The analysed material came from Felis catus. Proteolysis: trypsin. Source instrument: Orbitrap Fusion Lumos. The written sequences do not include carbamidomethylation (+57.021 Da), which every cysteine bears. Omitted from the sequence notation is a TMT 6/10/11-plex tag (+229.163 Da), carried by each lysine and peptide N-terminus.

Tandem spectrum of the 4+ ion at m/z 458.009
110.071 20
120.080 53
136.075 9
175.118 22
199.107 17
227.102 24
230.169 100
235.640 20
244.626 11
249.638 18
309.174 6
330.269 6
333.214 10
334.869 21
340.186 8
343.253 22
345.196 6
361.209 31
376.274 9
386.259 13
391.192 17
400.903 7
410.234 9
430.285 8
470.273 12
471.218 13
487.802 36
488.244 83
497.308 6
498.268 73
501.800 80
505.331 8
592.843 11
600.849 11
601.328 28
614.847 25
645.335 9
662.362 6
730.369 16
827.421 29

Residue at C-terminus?
R = arginine.

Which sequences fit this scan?
- MHFKPELPSER [almost certain]

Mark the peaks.
y1 (175.118), y3 (391.192), y4 (488.244), y4^2 (244.626), y5 (601.328), y6 (730.369), y7 (827.421), y8^2 (592.843), b1 (361.209), b2 (498.268), b2^2 (249.638), b3 (645.335), b4^2 (501.800), b4^3 (334.869), b6^2 (614.847), b6^3 (410.234), y4-NH3 (471.218), a1 (333.214), a2 (470.273), int. PE-CO (199.107), int. PE (227.102), int. PEL (340.186), int. FK (505.331), H immonium (110.071), F immonium (120.080), whole tag (230.169)

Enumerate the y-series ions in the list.
y1, y3, y4, y5, y6, y7 and y8.

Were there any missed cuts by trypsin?
Zero missed sites.

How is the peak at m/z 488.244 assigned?
m/z 488.244 represents y4, namely the last 4 residues (PSER), charge 1+.

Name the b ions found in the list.
b1, b2, b3, b4 and b6.